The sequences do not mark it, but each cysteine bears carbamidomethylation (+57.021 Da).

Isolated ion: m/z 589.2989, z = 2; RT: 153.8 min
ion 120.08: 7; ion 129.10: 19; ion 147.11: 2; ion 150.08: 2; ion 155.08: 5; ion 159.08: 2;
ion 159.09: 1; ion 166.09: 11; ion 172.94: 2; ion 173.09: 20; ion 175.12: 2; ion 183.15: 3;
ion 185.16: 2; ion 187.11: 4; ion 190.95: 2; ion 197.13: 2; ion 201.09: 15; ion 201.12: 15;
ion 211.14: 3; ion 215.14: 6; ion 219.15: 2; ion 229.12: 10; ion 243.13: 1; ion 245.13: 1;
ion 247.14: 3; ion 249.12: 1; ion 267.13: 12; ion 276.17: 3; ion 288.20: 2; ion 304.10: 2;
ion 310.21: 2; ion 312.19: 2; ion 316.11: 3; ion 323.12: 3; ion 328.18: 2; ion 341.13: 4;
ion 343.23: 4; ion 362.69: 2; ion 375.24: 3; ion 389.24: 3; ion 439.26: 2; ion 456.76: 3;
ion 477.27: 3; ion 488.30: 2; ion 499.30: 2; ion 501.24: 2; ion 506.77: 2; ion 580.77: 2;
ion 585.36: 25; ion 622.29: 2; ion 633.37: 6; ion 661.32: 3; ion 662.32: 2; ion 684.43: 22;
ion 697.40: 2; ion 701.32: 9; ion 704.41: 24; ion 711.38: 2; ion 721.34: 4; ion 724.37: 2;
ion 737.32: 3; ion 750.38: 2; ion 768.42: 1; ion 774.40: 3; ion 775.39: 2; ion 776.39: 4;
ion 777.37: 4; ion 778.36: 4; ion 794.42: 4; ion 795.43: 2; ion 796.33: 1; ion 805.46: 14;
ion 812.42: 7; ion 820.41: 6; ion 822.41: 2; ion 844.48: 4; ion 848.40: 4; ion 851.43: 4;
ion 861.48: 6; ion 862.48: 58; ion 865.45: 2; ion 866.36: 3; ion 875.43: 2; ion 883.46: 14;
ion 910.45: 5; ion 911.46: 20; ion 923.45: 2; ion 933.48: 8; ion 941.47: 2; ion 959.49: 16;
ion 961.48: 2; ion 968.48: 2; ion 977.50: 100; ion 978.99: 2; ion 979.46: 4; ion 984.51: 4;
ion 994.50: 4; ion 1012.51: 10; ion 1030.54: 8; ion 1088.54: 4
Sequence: AEDGTARPITF, probability 0.99
Molecular formula: C51H80N14O18
Calculated mass: 1176.5775 Da
Precursor error: +4.9 ppm
Share of listed intensity explained: 57%
Source protein: Translation initiation factor IF-2 (infB, A0A2I1I002)
Residues: 487-497
Order taken from the database: A1-E2, P8-I9
Explained peaks:
* 120.08 = imm. F
* 159.08 = int. GT
* 166.09 = y1
* 173.09 = a2
* 183.15 = int. PI-CO
* 197.13 = int. IT-H2O
* 201.09 = b2
* 211.14 = int. PI
* 215.14 = int. IT
* 249.12 = y2-H2O
* 267.13 = y2
* 312.19 = int. PIT
* 316.11 = b3
* 477.27 = y4
* 633.37 = y5
* 701.32 = b7
* 704.41 = y6
* 805.46 = y7
* 862.48 = y8
* 883.46 = a9
* 911.46 = b9
* 959.49 = y9-H2O
* 977.50 = y9
* 984.51 = a10
* 994.50 = b10-H2O
* 1012.51 = b10
* 1088.54 = y10-H2O

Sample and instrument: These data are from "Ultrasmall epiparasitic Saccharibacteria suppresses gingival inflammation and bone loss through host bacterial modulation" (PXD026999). The sample was taken from Schaalia odontolytica. Cells grown 24 h in BHI; SDS boiling, freeze-thaw and washes to purify cell walls; mutanolysin release of cell wall proteins; FASP trypsin digestion; C18 cleanup; nanoLC-MS/MS on Orbitrap Fusion. The sample: material: cell wall; medium: brain heart infusion (BHI) broth; time: 24 h growth; extract: mutanolysin-released cell wall proteins. Proteolysis: trypsin. MS/MS acquired on Orbitrap Fusion.